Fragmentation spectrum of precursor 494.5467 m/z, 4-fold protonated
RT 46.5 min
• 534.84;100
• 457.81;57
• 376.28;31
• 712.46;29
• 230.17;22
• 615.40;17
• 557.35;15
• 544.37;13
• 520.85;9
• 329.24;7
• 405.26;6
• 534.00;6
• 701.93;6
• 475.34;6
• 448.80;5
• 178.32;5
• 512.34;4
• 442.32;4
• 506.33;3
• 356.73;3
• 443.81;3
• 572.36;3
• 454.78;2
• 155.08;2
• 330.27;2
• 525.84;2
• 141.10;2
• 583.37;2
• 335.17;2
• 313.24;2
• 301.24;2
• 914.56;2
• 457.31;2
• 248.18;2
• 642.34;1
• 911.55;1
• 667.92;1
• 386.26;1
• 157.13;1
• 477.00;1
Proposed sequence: (tmt)-VLDK(tmt)PGPPAS(ph)VK(tmt)
ID confidence: confident, 99%
Other candidates: -
Molecular formula: C79[13C]12H155N17[15N]3O25P
Error: +2.7 ppm
Share of listed intensity explained: 88%
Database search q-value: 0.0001
Protein: Titin (Ttn, A2ASS6)
Position in protein: 21174-21185
Organism: Mus musculus
Precursor neutral mass: 1974.158 Da
Stretches of unproven order: P8-A9
Ions assigned: {"155.08": "PG internal", "230.17": "cleaved tag", "301.24": "a1", "329.24": "b1", "356.73": "y5-H3PO4++", "376.28": "y1", "405.26": "y6-H3PO4++", "442.32": "b2", "448.80": "b4-H2O++", "457.81": "b4++", "475.34": "y2", "506.33": "b5++", "512.34": "K(tmt)PG internal", "525.84": "b6-H2O++", "534.84": "b6++", "544.37": "y3-H3PO4", "557.35": "b3", "583.37": "b7++", "615.40": "y4-H3PO4", "642.34": "y3", "701.93": "b10-H3PO4++", "712.46": "y5-H3PO4"}

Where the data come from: The sample originates from Mus musculus. Peptides were generated by digestion with trypsin. Instrument of acquisition: Orbitrap Fusion Lumos.